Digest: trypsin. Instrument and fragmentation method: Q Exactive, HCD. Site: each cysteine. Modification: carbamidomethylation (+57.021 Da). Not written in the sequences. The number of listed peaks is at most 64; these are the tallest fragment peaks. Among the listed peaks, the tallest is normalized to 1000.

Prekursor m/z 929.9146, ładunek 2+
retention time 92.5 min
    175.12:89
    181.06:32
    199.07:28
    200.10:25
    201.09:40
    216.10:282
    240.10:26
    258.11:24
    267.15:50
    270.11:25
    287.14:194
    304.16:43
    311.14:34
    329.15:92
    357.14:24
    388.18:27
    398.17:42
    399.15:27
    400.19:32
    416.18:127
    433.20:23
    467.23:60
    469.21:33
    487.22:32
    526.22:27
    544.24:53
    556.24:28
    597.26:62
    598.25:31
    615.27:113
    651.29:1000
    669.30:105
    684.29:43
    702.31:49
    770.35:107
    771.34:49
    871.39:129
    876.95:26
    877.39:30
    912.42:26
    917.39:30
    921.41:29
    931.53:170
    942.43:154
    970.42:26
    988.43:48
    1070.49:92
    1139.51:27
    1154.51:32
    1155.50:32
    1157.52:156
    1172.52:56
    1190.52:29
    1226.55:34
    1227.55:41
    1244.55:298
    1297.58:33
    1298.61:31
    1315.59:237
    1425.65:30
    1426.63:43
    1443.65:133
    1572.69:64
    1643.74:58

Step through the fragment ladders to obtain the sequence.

Since the precursor at m/z 929.9146 has charge 2+, its neutral mass is 1857.815 Da.

y-ion ladder, read starting at the C-terminus, from H2O plus a proton (19.018):
y1 175.12: +156.10 = R
y2 304.16: +129.04 = E
y3 467.23: +163.07 = Y
y ion 669.30: +202.07 = a mass that would fit A + M, or D + S
y ion 770.35: +101.05 = T
y ion 871.39: +101.04 = T
y ion 942.43: +71.04 = A
y ion 1070.49: +128.06 = Q
y ion 1157.52: +87.03 = S
y ion 1244.55: +87.03 = S
y ion 1315.59: +71.04 = A
y ion 1443.65: +128.06 = Q
y ion 1572.69: +129.04 = E
y ion 1643.74: +71.05 = A
Remainder from the last y ion to MH+: 215.08 = a mass that would fit N + T, or Q + S

b series read N-terminus first; origin at a proton (1.007):
b2 216.10: +215.09 = a mass that would fit N + T, or Q + S
b3 287.14: +71.04 = A
b4 416.18: +129.04 = E
b5 544.24: +128.06 = Q
b6 615.27: +71.03 = A
b7 702.31: +87.04 = S
b9 917.39: +215.08 = a mass that would fit N + T, or Q + S
b10 988.43: +71.04 = A
b12 1190.52: +202.09 = a mass that would fit A + M, or T + T

Putting the steps together: {215.09}AEQASSQATT{202.07}YER. This is not a full sequence.

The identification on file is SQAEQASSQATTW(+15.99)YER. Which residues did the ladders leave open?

215.09: SQ, 215.091 by calculation
202.07: W(+15.99), 202.074 by calculation
Calculated mass 1857.813 Da; observed 1857.815 Da.

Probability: 0.90
Ion assignments: 175.12 (y1+) | 199.07 (b2-NH3+) | 200.10 (internal-QA) | 201.09 (internal-AE) | 216.10 (b2+) | 240.10 (internal-EQ-H2O) | 258.11 (internal-EQ) | 270.11 (b3-NH3+) | 287.14 (b3+) | 304.16 (y2+) | 311.14 (internal-QAE-H2O) | 329.15 (internal-QAE) | 388.18 (a4+) | 398.17 (b4-H2O+) | 399.15 (b4-NH3+) | 400.19 (internal-AEQA) | 416.18 (b4+) | 467.23 (y3+) | 526.22 (b5-H2O+) | 544.24 (b5+) | 597.26 (b6-H2O+) | 598.25 (b6-NH3+) | 615.27 (b6+) | 651.29 (y4-H2O+) | 669.30 (y4+) | 684.29 (b7-H2O+) | 702.31 (b7+) | 770.35 (y5+) | 871.39 (y6+) | 877.39 (y15-H2O++) | 917.39 (b9+) | 921.41 (prec-NH3++) | 942.43 (y7+) | 970.42 (b10-H2O+) | 988.43 (b10+) | 1070.49 (y8+) | 1139.51 (y9-H2O+) | 1157.52 (y9+) | 1172.52 (b12-H2O+) | 1190.52 (b12+) | 1226.55 (y10-H2O+) | 1227.55 (y10-H2O+ isotope) | 1244.55 (y10+) | 1297.58 (y11-H2O+) | 1315.59 (y11+) | 1425.65 (y12-H2O+) | 1426.63 (y12-NH3+) | 1443.65 (y12+) | 1572.69 (y13+) | 1643.74 (y14+)